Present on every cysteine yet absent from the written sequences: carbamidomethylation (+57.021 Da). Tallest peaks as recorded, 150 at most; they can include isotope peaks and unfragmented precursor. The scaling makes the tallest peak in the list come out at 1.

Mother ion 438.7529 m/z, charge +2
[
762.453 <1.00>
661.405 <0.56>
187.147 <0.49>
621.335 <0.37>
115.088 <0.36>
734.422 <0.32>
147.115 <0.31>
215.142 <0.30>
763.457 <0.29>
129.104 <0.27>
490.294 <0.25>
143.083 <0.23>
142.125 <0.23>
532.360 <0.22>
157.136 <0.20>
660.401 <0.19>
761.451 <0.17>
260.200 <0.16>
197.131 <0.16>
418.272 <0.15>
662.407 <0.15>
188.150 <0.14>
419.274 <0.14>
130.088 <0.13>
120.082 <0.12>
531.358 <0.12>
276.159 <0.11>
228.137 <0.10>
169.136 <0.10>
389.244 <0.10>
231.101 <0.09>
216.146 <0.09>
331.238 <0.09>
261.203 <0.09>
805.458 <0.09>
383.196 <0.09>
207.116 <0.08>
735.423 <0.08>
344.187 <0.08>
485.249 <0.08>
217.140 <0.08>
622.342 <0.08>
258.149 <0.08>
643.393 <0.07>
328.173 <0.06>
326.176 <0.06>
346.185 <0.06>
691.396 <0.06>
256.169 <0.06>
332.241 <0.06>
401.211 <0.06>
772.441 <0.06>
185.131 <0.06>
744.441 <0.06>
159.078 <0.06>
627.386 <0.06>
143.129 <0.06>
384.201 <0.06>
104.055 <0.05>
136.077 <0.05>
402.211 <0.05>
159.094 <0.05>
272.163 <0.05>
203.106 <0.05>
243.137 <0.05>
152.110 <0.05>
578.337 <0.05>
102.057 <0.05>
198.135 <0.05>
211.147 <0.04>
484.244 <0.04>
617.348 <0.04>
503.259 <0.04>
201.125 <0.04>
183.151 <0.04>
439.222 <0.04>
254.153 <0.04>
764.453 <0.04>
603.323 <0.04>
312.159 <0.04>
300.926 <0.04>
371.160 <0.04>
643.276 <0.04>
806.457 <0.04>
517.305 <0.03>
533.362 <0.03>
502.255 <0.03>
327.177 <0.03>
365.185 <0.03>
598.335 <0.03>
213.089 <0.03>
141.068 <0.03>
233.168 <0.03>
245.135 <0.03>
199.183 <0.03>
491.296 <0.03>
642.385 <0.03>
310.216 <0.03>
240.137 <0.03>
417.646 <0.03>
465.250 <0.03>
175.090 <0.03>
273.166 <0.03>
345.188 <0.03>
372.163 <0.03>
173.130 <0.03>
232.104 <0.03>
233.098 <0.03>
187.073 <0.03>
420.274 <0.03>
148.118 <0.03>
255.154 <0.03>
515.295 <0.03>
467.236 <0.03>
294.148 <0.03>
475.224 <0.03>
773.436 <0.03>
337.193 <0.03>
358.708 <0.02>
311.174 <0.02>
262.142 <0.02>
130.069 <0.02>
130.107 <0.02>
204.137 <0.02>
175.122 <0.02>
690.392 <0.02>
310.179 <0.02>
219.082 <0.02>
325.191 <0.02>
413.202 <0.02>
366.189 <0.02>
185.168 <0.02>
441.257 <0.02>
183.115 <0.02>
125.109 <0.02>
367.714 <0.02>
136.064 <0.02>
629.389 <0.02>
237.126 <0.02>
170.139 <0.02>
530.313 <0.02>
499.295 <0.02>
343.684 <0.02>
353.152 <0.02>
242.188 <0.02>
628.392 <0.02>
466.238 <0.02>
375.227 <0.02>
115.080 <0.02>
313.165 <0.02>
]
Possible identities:
* AALMTLEK (very high)
Modifications: none | Calculated monoisotopic mass: 875.4786 Da | Bond coverage: 7 of 7 | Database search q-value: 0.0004 | Protein match: Sigma 54-interacting transcriptional regulator (RAK27_08320, A0AAW9JYE9) | Species: Carnobacterium maltaromaticum | Neutral mass: 875.491 Da
Ions assigned:
147.115: y1
276.159: y2
389.244: y3
490.294: y4
621.335: y5
311.174: y5++
734.422: y6
367.714: y6++
805.458: y7
143.083: b2
256.169: b3
129.104: y1-H2O
130.088: y1-NH3
258.149: y2-H2O
603.323: y5-H2O
358.708: y6-H2O++
115.088: a2
326.176: int TLE-H2O
328.173: int LMT-H2O
344.187: int TLE
346.185: int LMT
102.057: imm E
104.055: imm M
130.107: y1-H2O M+1
148.118: y1 M+1
345.188: int TLE M+1
491.296: y4 M+1
622.342: y5 M+1
735.423: y6 M+1
806.457: y7 M+1

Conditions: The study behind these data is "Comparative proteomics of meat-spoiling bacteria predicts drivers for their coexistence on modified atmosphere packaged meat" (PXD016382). Experimental condition: material: bacterial cells; medium: meat simulation medium; time: exponential growth phase. Protein digestion was performed with trypsin. MS/MS on Q Exactive HF-X, fragmentation by HCD.